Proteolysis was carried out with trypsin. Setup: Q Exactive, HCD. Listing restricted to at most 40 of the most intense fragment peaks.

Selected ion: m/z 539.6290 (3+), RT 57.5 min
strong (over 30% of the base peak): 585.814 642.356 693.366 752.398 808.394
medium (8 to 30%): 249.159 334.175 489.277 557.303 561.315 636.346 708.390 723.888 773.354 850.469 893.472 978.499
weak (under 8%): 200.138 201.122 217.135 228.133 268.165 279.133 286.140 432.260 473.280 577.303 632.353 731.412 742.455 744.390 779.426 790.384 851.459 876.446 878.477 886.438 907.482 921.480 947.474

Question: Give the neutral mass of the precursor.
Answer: Computed: 1615.865 Da. Method: (m/z − 1.00728) × 3.

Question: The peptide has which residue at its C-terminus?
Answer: R = arginine.

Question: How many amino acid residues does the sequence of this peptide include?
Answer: Residue count: 14.

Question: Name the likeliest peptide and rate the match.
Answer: IGYLGPLINDETRR (99%)

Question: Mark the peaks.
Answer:
m/z 200.138: internal IN-CO
m/z 228.133: internal IN
m/z 268.165: internal LGP
m/z 334.175: b3
m/z 557.303: y9 2+
m/z 561.315: y4
m/z 577.303: y10-NH3 2+
m/z 585.814: y10 2+
m/z 642.356: y11 2+
m/z 723.888: y12 2+
m/z 752.398: y13 2+
m/z 773.354: y6-NH3
m/z 790.384: y6
m/z 886.438: y7-NH3

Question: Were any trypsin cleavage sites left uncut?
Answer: The count is 1, after R13.